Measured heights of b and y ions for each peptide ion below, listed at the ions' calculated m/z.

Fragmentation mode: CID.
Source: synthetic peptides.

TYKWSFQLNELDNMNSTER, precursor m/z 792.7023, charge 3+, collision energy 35
mz 265.12 intens 0.03 = b2+
mz 304.16 intens 0.06 = y2+
mz 369.17 intens 0.01 = y6++
mz 393.21 intens 0.08 = b3+
mz 405.21 intens 0.14 = y3+
mz 407.20 intens 0.02 = b6++
mz 426.19 intens 0.03 = y7++
mz 471.23 intens 0.04 = b7++
mz 483.70 intens 0.02 = y8++
mz 492.24 intens 0.34 = y4+
mz 527.77 intens 0.04 = b8++
mz 540.24 intens 0.13 = y9++
mz 579.29 intens 0.13 = b4+
mz 584.79 intens 0.06 = b9++
mz 604.76 intens 0.05 = y10++
mz 606.28 intens 0.76 = y5+
mz 649.31 intens 0.51 = b10++
mz 661.79 intens 0.09 = y11++
mz 666.32 intens 0.15 = b5+
mz 705.86 intens 0.18 = b11++
mz 718.33 intens 0.27 = y12++
mz 737.32 intens 0.33 = y6+
mz 763.37 intens 0.47 = b12++
mz 813.39 intens 0.19 = b6+
mz 820.39 intens 0.13 = b13++
mz 851.37 intens 0.49 = y7+
mz 855.89 intens 0.09 = y14++
mz 885.91 intens 0.40 = b14++
mz 899.41 intens 0.07 = y15++
mz 941.45 intens 0.28 = b7+
mz 942.93 intens 0.24 = b15++
mz 966.39 intens 1.00 = y8+
mz 986.45 intens 0.11 = b16++
mz 992.45 intens 0.21 = y16++
mz 1036.97 intens 0.04 = b17++
mz 1054.54 intens 0.24 = b8+
mz 1056.49 intens 0.32 = y17++
mz 1079.48 intens 0.52 = y9+
mz 1101.49 intens 0.10 = b18++
mz 1168.58 intens 0.07 = b9+
mz 1208.52 intens 0.14 = y10+
mz 1297.62 intens 0.08 = b10+
mz 1322.56 intens 0.11 = y11+
mz 1410.71 intens 0.03 = b11+
mz 1435.65 intens 0.02 = y12+
mz 1525.73 intens 0.02 = b12+

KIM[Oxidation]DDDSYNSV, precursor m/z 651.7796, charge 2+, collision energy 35
mz 205.12 intens 0.06 = y2+
mz 319.16 intens 0.05 = y3+
mz 389.22 intens 0.05 = b3+
mz 482.22 intens 0.03 = y4+
mz 504.25 intens 0.03 = b4+
mz 549.72 intens 0.07 = b9++
mz 569.26 intens 0.04 = y5+
mz 593.24 intens 1.00 = b10++
mz 619.28 intens 0.05 = b5+
mz 684.28 intens 0.01 = y6+
mz 734.30 intens 0.07 = b6+
mz 821.33 intens 0.07 = b7+
mz 914.34 intens 0.04 = y8+
mz 984.40 intens 0.20 = b8+
mz 1061.37 intens 0.01 = y9+
mz 1098.44 intens 0.22 = b9+
mz 1185.47 intens 0.03 = b10+

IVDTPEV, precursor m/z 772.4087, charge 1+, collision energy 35
mz 328.19 intens 0.03 = b3+
mz 344.18 intens 1.00 = y3+
mz 429.23 intens 0.20 = b4+
mz 445.23 intens 0.08 = y4+
mz 526.29 intens 0.03 = b5+
mz 560.26 intens 0.07 = y5+
mz 655.33 intens 0.18 = b6+
mz 659.32 intens 0.02 = y6+

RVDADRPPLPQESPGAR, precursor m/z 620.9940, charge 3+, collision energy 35
mz 256.18 intens 0.03 = b2+
mz 308.66 intens 0.01 = y6++
mz 357.19 intens 0.09 = b6++
mz 371.20 intens 0.30 = b3+
mz 372.69 intens 0.05 = y7++
mz 400.23 intens 0.06 = y4+
mz 421.21 intens 0.06 = y8++
mz 442.24 intens 0.04 = b4+
mz 487.26 intens 0.32 = y5+
mz 510.78 intens 0.10 = b9++
mz 557.27 intens 0.30 = b5+
mz 559.31 intens 0.02 = b10++
mz 574.81 intens 0.18 = y11++
mz 652.86 intens 0.59 = y12++
mz 687.86 intens 0.46 = b12++
mz 710.37 intens 0.02 = y13++
mz 713.37 intens 0.05 = b6+
mz 731.38 intens 0.28 = b13++
mz 744.36 intens 0.04 = y7+
mz 745.89 intens 1.00 = y14++
mz 803.40 intens 0.26 = y15++
mz 808.41 intens 0.23 = b15++
mz 841.42 intens 0.41 = y8+
mz 843.93 intens 0.38 = b16++
mz 852.94 intens 0.37 = y16++
mz 954.50 intens 0.02 = y9+
mz 1051.55 intens 0.02 = y10+
mz 1148.61 intens 0.18 = y11+

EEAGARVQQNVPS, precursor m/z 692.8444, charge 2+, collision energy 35
mz 203.10 intens 0.13 = y2+
mz 302.17 intens 0.01 = y3+
mz 357.18 intens 0.01 = b7++
mz 416.21 intens 0.02 = y4+
mz 528.28 intens 0.03 = y10++
mz 542.26 intens 0.06 = b10++
mz 544.27 intens 0.04 = y5+
mz 563.80 intens 0.01 = y11++
mz 591.80 intens 0.65 = b11++
mz 614.29 intens 0.02 = b6+
mz 628.32 intens 0.30 = y12++
mz 640.32 intens 0.10 = b12++
mz 672.33 intens 0.03 = y6+
mz 713.36 intens 0.03 = b7+
mz 841.42 intens 0.05 = b8+
mz 927.50 intens 0.01 = y8+
mz 969.47 intens 0.02 = b9+
mz 1083.52 intens 0.02 = b10+
mz 1126.60 intens 0.03 = y11+
mz 1182.59 intens 1.00 = b11+

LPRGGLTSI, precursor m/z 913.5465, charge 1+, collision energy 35
mz 367.25 intens 0.05 = b3+
mz 424.27 intens 0.01 = b4+
mz 547.31 intens 0.02 = y6+
mz 594.37 intens 0.01 = b6+
mz 695.42 intens 0.03 = b7+
mz 703.41 intens 0.31 = y7+
mz 782.45 intens 0.11 = b8+
mz 800.46 intens 1.00 = y8+

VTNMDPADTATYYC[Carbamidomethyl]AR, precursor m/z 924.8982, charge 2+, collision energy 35
mz 315.17 intens 0.03 = b3+
mz 406.19 intens 0.07 = y3+
mz 446.21 intens 0.04 = b4+
mz 561.23 intens 0.24 = b5+
mz 569.25 intens 0.24 = y4+
mz 644.78 intens 0.04 = y11++
mz 702.30 intens 0.02 = y12++
mz 729.32 intens 0.05 = b7+
mz 732.31 intens 0.14 = y5+
mz 824.84 intens 0.08 = y14++
mz 833.36 intens 0.18 = y6+
mz 844.35 intens 0.07 = b8+
mz 875.36 intens 0.03 = y15++
mz 904.40 intens 0.13 = y7+
mz 945.40 intens 0.05 = b9+
mz 1005.45 intens 0.17 = y8+
mz 1016.44 intens 0.06 = b10+
mz 1117.48 intens 0.05 = b11+
mz 1120.47 intens 0.10 = y9+
mz 1191.51 intens 0.03 = y10+
mz 1280.55 intens 0.10 = b12+
mz 1288.56 intens 1.00 = y11+
mz 1403.59 intens 0.26 = y12+
mz 1443.61 intens 0.05 = b13+
mz 1534.63 intens 0.04 = y13+
mz 1603.64 intens 0.01 = b14+
mz 1674.68 intens 0.01 = b15+

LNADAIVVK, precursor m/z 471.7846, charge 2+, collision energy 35
mz 147.11 intens 0.06 = y1+
mz 228.13 intens 0.43 = b2+
mz 246.18 intens 0.08 = y2+
mz 299.17 intens 0.12 = b3+
mz 345.25 intens 0.13 = y3+
mz 358.22 intens 0.02 = y7++
mz 414.20 intens 0.06 = b4+
mz 415.24 intens 0.07 = y8++
mz 458.33 intens 0.10 = y4+
mz 485.24 intens 0.02 = b5+
mz 529.37 intens 0.24 = y5+
mz 598.32 intens 0.02 = b6+
mz 644.40 intens 0.32 = y6+
mz 697.39 intens 0.03 = b7+
mz 715.43 intens 1.00 = y7+
mz 796.46 intens 0.04 = b8+
mz 829.48 intens 0.15 = y8+

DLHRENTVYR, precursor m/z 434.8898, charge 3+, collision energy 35
mz 175.12 intens 0.03 = y1+
mz 183.59 intens 0.02 = b3++
mz 229.12 intens 0.04 = b2+
mz 261.64 intens 0.02 = b4++
mz 269.65 intens 0.01 = y4++
mz 326.16 intens 0.04 = b5++
mz 338.18 intens 0.12 = y2+
mz 366.18 intens 0.05 = b3+
mz 383.19 intens 0.10 = b6++
mz 391.20 intens 0.15 = y6++
mz 469.25 intens 0.33 = y7++
mz 483.24 intens 0.03 = b8++
mz 538.30 intens 1.00 = y4+
mz 564.78 intens 0.01 = b9++
mz 652.34 intens 0.03 = y5+
mz 781.38 intens 0.02 = y6+

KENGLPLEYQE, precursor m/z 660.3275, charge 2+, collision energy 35
mz 258.14 intens 0.05 = b2+
mz 276.12 intens 0.05 = y2+
mz 439.18 intens 0.11 = y3+
mz 522.77 intens 0.05 = b9++
mz 542.29 intens 1.00 = b5+
mz 568.22 intens 0.05 = y4+
mz 586.80 intens 0.22 = b10++
mz 639.35 intens 0.02 = b6+
mz 681.31 intens 0.01 = y5+
mz 752.43 intens 0.12 = b7+
mz 778.36 intens 0.98 = y6+
mz 881.47 intens 0.28 = b8+
mz 891.45 intens 0.01 = y7+
mz 948.47 intens 0.01 = y8+
mz 1044.54 intens 0.17 = b9+
mz 1062.51 intens 0.02 = y9+
mz 1172.59 intens 0.06 = b10+
mz 1191.55 intens 0.03 = y10+

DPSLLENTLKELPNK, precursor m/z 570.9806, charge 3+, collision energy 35
mz 213.09 intens 0.10 = b2+
mz 300.12 intens 0.09 = b3+
mz 358.21 intens 0.07 = y3+
mz 364.72 intens 0.02 = y6++
mz 413.20 intens 0.08 = b4+
mz 421.26 intens 0.02 = y7++
mz 471.29 intens 0.07 = y4+
mz 526.29 intens 0.15 = b5+
mz 528.81 intens 0.11 = y9++
mz 556.30 intens 0.15 = b10++
mz 593.33 intens 0.32 = y10++
mz 600.34 intens 0.04 = y5+
mz 620.82 intens 0.03 = b11++
mz 649.87 intens 1.00 = y11++
mz 655.33 intens 0.04 = b6+
mz 677.37 intens 0.02 = b12++
mz 706.41 intens 0.32 = y12++
mz 728.43 intens 0.03 = y6+
mz 749.93 intens 0.55 = y13++
mz 769.37 intens 0.01 = b7+
mz 798.45 intens 0.07 = y14++
mz 983.50 intens 0.01 = b9+

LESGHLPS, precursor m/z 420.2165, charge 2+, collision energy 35
mz 203.10 intens 0.14 = y2+
mz 243.13 intens 0.52 = b2+
mz 316.19 intens 0.03 = y3+
mz 330.17 intens 0.03 = b3+
mz 363.67 intens 0.01 = y7++
mz 367.70 intens 0.10 = b7++
mz 510.27 intens 0.04 = y5+
mz 524.25 intens 0.04 = b5+
mz 597.30 intens 1.00 = y6+
mz 637.33 intens 0.18 = b6+
mz 726.34 intens 0.07 = y7+

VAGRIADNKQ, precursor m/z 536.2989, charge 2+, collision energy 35
mz 171.11 intens 0.02 = b2+
mz 275.17 intens 0.04 = y2+
mz 384.24 intens 0.05 = b4+
mz 389.21 intens 0.47 = y3+
mz 451.25 intens 0.06 = y8++
mz 463.26 intens 0.27 = b9++
mz 486.76 intens 0.07 = y9++
mz 497.32 intens 0.05 = b5+
mz 504.24 intens 0.07 = y4+
mz 568.36 intens 0.16 = b6+
mz 575.28 intens 0.02 = y5+
mz 683.38 intens 1.00 = b7+
mz 688.36 intens 0.02 = y6+
mz 797.43 intens 0.28 = b8+
mz 901.48 intens 0.03 = y8+
mz 925.52 intens 0.58 = b9+